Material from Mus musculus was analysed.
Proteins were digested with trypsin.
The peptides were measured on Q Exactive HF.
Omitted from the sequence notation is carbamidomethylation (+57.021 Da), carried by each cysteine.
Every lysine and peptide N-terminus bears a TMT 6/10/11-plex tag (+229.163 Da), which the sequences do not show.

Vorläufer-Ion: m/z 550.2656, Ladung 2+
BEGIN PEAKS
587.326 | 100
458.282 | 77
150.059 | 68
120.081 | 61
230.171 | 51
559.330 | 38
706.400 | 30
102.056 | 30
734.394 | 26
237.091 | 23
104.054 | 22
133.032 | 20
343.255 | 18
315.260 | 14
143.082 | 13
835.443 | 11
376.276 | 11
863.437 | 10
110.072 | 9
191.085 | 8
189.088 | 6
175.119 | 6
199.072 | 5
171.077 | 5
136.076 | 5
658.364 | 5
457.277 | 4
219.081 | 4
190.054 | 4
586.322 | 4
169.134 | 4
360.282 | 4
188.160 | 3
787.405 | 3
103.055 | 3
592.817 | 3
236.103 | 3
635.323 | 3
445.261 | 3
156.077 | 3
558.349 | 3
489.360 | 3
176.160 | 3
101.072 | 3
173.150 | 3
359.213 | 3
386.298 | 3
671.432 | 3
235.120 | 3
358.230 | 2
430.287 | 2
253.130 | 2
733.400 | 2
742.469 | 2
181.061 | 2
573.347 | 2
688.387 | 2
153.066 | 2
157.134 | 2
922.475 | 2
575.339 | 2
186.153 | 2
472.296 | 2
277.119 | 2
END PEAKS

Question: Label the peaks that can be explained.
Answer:
| m/z | ion |
|---|---|
| 150.059 | y1 +M |
| 237.091 | y2 +S |
| 343.255 | b1 +I |
| 458.282 | b2 +D |
| 587.326 | b3 +E |
| 734.394 | b4 +F |
| 863.437 | b5 +E |
| 219.081 | y2-18 |
| 315.260 | a1 |
| 430.287 | a2 |
| 559.330 | a3 |
| 706.400 | a4 |
| 835.443 | a5 |
| 277.119 | int. EF |
| 102.056 | imm(E) |
| 104.054 | imm(M) |
| 120.081 | imm(F) |
| 230.171 | whole tag |

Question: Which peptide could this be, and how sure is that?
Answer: IDEFESM
Certainty: very likely, 95%

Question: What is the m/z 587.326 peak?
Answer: The peak at m/z 587.326 comes from b3, that is, the first 3 residues (IDE), charge 1+.

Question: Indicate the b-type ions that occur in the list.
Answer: b1, b2, b3, b4 and b5.

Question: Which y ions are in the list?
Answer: y1 and y2.